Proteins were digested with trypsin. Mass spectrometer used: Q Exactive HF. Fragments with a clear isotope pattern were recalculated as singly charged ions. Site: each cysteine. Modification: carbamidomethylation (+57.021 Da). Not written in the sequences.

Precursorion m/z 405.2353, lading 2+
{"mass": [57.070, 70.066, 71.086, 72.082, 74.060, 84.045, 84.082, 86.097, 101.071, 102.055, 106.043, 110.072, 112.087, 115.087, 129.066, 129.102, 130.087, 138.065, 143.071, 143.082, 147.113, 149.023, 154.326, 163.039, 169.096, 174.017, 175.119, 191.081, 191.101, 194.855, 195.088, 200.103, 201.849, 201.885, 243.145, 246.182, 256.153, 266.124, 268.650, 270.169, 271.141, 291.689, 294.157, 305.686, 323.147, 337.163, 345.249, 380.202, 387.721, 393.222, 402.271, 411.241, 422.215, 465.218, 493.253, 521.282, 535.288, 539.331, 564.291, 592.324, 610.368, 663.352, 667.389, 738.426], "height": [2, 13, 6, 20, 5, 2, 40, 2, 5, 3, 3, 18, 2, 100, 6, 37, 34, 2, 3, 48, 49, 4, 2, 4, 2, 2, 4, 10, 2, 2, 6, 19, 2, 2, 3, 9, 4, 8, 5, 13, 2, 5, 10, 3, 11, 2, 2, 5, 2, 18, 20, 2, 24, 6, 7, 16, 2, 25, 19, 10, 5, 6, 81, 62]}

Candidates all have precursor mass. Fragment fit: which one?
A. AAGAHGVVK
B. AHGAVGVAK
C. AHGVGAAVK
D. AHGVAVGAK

A
Ion matches (b and y): 16 for A, 7 for B, 8 for C and 6 for D.

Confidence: 0.99
Marked peaks:
| m/z | ion |
|---|---|
| 72.08 | imm. V |
| 84.08 | imm. K-NH3 |
| 101.07 | int AG-CO |
| 110.07 | imm. H |
| 115.09 | a2 |
| 129.07 | int AG |
| 129.10 | y1-H2O |
| 130.09 | y1-NH3 |
| 143.08 | b2 |
| 147.11 | y1 |
| 195.09 | int HG |
| 200.10 | b3 |
| 243.15 | a4 |
| 246.18 | y2 |
| 266.12 | int GAH |
| 270.17 | y5 2+ |
| 271.14 | b4 |
| 294.16 | int HGV |
| 305.69 | y6 2+ |
| 323.15 | int GAHG |
| 337.16 | int AGAH |
| 345.25 | y3 |
| 393.22 | int HGVV |
| 402.27 | y4 |
| 465.22 | b6 |
| 539.33 | y5 |
| 564.29 | b7 |
| 610.37 | y6 |
| 663.35 | b8 |
| 667.39 | y7 |
| 738.43 | y8 |